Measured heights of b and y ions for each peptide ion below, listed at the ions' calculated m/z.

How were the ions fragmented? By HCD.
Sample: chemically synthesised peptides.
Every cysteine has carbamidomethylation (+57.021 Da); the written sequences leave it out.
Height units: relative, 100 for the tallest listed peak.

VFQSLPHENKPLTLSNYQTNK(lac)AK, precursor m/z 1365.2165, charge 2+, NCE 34
247.144[41] (b2)
375.203[69] (b3)
418.266[80] (y3)
462.235[48] (b4)
532.309[51] (y4)
633.357[74] (y5)
761.415[50] (y6)
924.479[41] (y7)
1125.553[41] (y9)
1180.611[59] (b10)
1549.822[100] (y13)

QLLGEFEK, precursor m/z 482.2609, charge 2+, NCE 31
147.113[66] (y1)
242.150[17] (b2)
276.155[13] (y2)
355.234[6] (b3)
361.690[16] (y6(2+))
412.255[1] (b4)
423.224[29] (y3)
552.266[12] (y4)
609.288[100] (y5)
722.372[64] (y6)
817.409[4] (b7)
835.456[3] (y7)

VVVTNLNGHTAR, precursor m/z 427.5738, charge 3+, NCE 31
175.119[29] (y1)
199.144[100] (b2)
242.635[2] (y4(2+))
246.156[11] (y2)
298.213[2] (b3)
328.167[9] (y6(2+))
347.204[33] (y3)
384.709[16] (y7(2+))
441.731[39] (y8(2+))
484.263[32] (y4)
492.254[65] (y9(2+))
541.284[36] (y5)
541.789[67] (y10(2+))
591.323[9] (y11(2+))
655.327[87] (y6)
768.411[32] (y7)
882.454[45] (y8)
983.502[20] (y9)
1082.570[1] (y10)

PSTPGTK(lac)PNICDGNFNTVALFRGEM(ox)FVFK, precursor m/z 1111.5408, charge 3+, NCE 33
147.113[48] (y1)
185.092[14] (b2)
286.140[15] (b3)
294.181[100] (y2)
393.250[53] (y3)
541.262[10] (b6)
687.353[23] (y5)
816.396[12] (y6)
1054.517[16] (y18(2+))

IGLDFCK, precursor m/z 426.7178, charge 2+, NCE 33
147.113[11] (y1)
171.113[28] (b2)
284.197[1] (b3)
307.143[86] (y2)
399.224[1] (b4)
454.212[50] (y3)
569.239[37] (y4)
682.323[17] (y5)
739.344[100] (y6)

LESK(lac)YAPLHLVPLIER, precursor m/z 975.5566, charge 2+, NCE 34
175.119[34] (y1)
243.134[16] (b2)
304.162[5] (y2)
330.166[6] (b3)
488.801[11] (y8(2+))
530.282[5] (b4)
530.330[3] (y4)
593.869[10] (y10(2+))
627.382[58] (y5)
629.388[4] (y11(2+))
726.451[26] (y6)
810.977[5] (y13(2+))
839.535[28] (y7)
854.493[7] (y14(2+))
976.594[29] (y8)
1089.678[10] (y9)
1111.578[8] (b9)
1186.731[100] (y10)
1224.662[11] (b10)
1257.768[39] (y11)
1323.731[5] (b11)
1420.831[22] (y12)
1620.947[4] (y13)

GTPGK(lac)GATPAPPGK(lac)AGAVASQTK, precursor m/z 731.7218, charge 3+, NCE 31
147.113[14] (y1)
159.076[4] (b2)
248.160[8] (y2)
256.129[1] (b3)
313.151[5] (b4)
420.217[1] (b9(2+))
463.251[9] (y4)
513.267[2] (b5)
516.788[1] (y10(2+))
534.288[11] (y5)
593.825[7] (y12(2+))
633.357[26] (y6)
641.325[1] (b7)
642.351[100] (y13(2+))
681.357[4] (b14(2+))
742.373[1] (b8)
745.386[1] (b16(2+))
761.415[10] (y8)
776.920[4] (y16(2+))
832.452[11] (y9)
840.949[1] (y18(2+))
910.463[9] (b10)
1007.516[2] (b11)
1032.568[2] (y10)
1089.590[6] (y11)
1104.568[1] (b12)
1186.643[23] (y12)
1283.695[3] (y13)
1354.733[2] (y14)
1489.765[1] (b16)

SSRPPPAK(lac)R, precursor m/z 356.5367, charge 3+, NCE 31
166.090[7] (b3(2+))
175.071[3] (b2)
175.119[100] (y1)
188.121[2] (y2(2+))
214.616[11] (b4(2+))
223.640[3] (y3(2+))
263.143[27] (b5(2+))
272.166[18] (y4(2+))
311.669[5] (b6(2+))
331.172[37] (b3)
375.235[19] (y2)
428.225[24] (b4)
446.272[44] (y3)
447.269[22] (y7(2+))
490.785[19] (y8(2+))
543.325[70] (y4)
640.378[3] (y5)
737.430[6] (y6)

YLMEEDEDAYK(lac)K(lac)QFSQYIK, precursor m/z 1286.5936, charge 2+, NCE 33
147.113[31] (y1)
260.197[23] (y2)
277.155[100] (b2)
423.260[41] (y3)
537.238[16] (b4)
551.319[12] (y4)
638.351[47] (y5)
785.419[47] (y6)
896.444[18] (y13(2+))
913.478[29] (y7)
1113.594[45] (y8)
1313.710[35] (y9)
1662.837[15] (y12)

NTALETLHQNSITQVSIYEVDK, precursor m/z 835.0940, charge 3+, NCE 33
147.113[19] (y1)
216.098[100] (b2)
262.140[30] (y2)
287.135[40] (b3)
327.161[7] (y5(2+))
361.208[34] (y3)
400.219[14] (b4)
427.219[16] (y7(2+))
490.251[24] (y4)
605.297[10] (b11(2+))
653.314[49] (y5)
766.398[16] (y6)
776.392[10] (b14(2+))
825.926[17] (b15(2+))
853.430[81] (y7)
880.452[6] (b8)
880.944[15] (y15(2+))
952.499[42] (y8)
1008.511[5] (b9)
1080.557[28] (y9)
1109.073[7] (y19(2+))
1122.554[6] (b10)
1144.592[13] (y20(2+))
1181.605[44] (y10)
1209.586[20] (b11)
1294.689[23] (y11)
1322.670[5] (b12)
1495.764[10] (y13)
1623.822[7] (y14)